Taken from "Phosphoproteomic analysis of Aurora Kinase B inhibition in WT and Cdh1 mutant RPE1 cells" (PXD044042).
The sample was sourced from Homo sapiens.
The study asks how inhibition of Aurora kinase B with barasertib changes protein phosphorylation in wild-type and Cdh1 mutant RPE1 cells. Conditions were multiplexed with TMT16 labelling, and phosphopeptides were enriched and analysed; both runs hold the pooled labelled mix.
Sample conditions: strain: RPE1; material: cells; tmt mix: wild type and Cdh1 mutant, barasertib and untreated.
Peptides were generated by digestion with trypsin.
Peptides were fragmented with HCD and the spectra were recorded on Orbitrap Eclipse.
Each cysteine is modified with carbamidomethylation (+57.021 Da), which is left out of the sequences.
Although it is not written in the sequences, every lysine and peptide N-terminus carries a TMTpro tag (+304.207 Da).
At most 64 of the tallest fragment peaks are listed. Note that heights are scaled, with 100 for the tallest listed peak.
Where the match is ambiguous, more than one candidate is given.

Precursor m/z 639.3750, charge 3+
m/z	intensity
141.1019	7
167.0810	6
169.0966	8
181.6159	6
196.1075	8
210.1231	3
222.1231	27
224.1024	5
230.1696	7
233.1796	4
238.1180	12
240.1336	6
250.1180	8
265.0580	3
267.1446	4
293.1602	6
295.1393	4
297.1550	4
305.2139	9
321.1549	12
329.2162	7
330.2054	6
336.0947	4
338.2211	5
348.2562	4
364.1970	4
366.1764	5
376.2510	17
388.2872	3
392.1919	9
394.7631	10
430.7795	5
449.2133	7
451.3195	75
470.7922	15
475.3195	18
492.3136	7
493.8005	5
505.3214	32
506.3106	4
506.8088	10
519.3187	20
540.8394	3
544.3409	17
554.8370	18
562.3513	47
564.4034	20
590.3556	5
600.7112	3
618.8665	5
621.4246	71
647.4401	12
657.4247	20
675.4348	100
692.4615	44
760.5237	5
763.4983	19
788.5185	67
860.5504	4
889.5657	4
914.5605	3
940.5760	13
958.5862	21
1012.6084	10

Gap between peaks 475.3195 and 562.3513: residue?
Subtraction gives 87.0318, which matches the residue mass of serine (S) (87.0320).

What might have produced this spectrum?
AVSLLTS[+79.9663]PAAGIK
Estimated probability: 98%

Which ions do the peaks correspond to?
141.1019 [internal PA-CO], 169.0966 [internal PA], 240.1336 [internal PAA], 265.0580 [internal S[+79.9663]P], 297.1550 [internal PAAG], 305.2139 [whole tag], 336.0947 [internal S[+79.9663]PA], 338.2211 [y4-NH3++], 348.2562 [a1], 376.2510 [b1], 430.7795 [y6++], 451.3195 [y1], 475.3195 [b2], 544.3409 [b3-H2O], 562.3513 [b3], 564.4034 [y2], 621.4246 [y3], 647.4401 [a4], 657.4247 [b4-H2O], 675.4348 [b4], 692.4615 [y4], 760.5237 [a5], 763.4983 [y5], 788.5185 [b5], 860.5504 [y6], 889.5657 [b6], 958.5862 [b7-H3PO4]